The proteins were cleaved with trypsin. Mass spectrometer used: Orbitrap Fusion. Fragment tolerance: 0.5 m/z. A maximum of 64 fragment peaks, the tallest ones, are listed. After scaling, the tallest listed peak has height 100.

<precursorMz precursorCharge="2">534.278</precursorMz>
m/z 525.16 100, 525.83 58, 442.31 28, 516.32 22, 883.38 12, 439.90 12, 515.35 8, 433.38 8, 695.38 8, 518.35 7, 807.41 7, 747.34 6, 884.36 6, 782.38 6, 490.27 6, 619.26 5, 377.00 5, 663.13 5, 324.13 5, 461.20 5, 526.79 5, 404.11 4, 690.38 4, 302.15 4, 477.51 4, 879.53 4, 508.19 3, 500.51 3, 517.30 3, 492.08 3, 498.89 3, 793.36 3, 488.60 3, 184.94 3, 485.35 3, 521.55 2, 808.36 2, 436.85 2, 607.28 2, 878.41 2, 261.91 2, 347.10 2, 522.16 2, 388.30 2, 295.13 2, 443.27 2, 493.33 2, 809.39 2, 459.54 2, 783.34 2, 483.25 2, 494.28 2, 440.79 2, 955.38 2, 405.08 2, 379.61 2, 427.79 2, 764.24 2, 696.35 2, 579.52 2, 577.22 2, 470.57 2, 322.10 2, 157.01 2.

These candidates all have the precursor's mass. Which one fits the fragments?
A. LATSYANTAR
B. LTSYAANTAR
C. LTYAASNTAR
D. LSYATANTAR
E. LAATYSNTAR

Answer: A, LATSYANTAR. The counts of b and y ions that match are 9 for A, 5 for B, 6 for C, 4 for D and 7 for E.

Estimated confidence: 99%
Explained peaks:
p-H2O(2+): 525.16
y8(2+): 442.31
y8: 883.38
y5-NH3: 515.35
y6: 695.38
b5-H2O: 518.35
y8+i: 884.36
y7: 782.38
y4: 461.20
b6: 607.28
y3: 347.10
y7+i: 783.34
y6+i: 696.35